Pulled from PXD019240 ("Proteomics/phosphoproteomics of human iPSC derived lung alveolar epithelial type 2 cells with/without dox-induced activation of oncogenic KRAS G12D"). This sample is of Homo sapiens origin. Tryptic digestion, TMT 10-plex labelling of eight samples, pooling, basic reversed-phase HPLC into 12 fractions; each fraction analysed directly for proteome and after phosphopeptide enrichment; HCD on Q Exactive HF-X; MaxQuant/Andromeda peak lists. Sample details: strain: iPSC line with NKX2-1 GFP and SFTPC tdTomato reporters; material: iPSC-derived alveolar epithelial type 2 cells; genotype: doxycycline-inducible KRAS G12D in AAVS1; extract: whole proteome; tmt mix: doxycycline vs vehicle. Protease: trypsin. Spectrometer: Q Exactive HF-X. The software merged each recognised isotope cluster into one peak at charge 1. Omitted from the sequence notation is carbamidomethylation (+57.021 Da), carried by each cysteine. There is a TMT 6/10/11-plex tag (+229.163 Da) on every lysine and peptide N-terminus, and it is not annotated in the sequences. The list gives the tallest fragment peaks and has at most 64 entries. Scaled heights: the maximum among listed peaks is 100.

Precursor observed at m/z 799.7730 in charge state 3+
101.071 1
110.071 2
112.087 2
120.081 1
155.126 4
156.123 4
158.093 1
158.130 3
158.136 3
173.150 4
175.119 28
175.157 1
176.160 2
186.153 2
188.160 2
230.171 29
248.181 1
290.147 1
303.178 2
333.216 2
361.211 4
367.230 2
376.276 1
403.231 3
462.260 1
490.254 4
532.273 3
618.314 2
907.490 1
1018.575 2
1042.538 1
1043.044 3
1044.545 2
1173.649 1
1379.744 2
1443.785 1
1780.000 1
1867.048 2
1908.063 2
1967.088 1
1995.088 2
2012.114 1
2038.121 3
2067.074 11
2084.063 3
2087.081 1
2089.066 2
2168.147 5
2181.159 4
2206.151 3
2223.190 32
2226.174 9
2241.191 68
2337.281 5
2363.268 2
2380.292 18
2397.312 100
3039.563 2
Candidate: MEQFQKEKEELDR (confidence 99%)
PTMs: only the fixed ones
Chemical formula: C96[13C]12H176N23[15N]3O32S
Calculated monoisotopic mass: 2396.2978 Da
Explained intensity: 55%
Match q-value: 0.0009
Source protein: Hsp90 co-chaperone Cdc37 (CDC37, Q16543)
Taxon: Homo sapiens
Measured neutral mass: 2396.297 Da
Stretches of unproven order: F4-E7, K8-E9
Assignments:
101.071 1 immonium Q
110.071 2 ?
112.087 2 immonium R-NH3
120.081 1 immonium F
155.126 4 ?
156.123 4 ?
158.093 1 y1-NH3
158.130 3 ?
158.136 3 ?
173.150 4 ?
175.119 28 y1
175.157 1 ?
176.160 2 ?
186.153 2 ?
188.160 2 ?
230.171 29 tag ion
248.181 1 ?
290.147 1 y2
303.178 2 ?
333.216 2 a1
361.211 4 b1
367.230 2 ?
376.276 1 ?
403.231 3 y3
462.260 1 a2
490.254 4 b2
532.273 3 y4
618.314 2 b3
907.490 1 ?
1018.575 2 y6
1042.538 1 ?
1043.044 3 ?
1044.545 2 ?
1173.649 1 ?
1379.744 2 b7
1443.785 1 ?
1780.000 1 y10
1867.048 2 ?
1908.063 2 y11
1967.088 1 a10
1995.088 2 b10
2012.114 1 ?
2038.121 3 ?
2067.074 11 ?
2084.063 3 ?
2087.081 1 ?
2089.066 2 ?
2168.147 5 ?
2181.159 4 ?
2206.151 3 ?
2223.190 32 b12
2226.174 9 ?
2241.191 68 ?
2337.281 5 ?
2363.268 2 ?
2380.292 18 ?
2397.312 100 precursor
3039.563 2 ?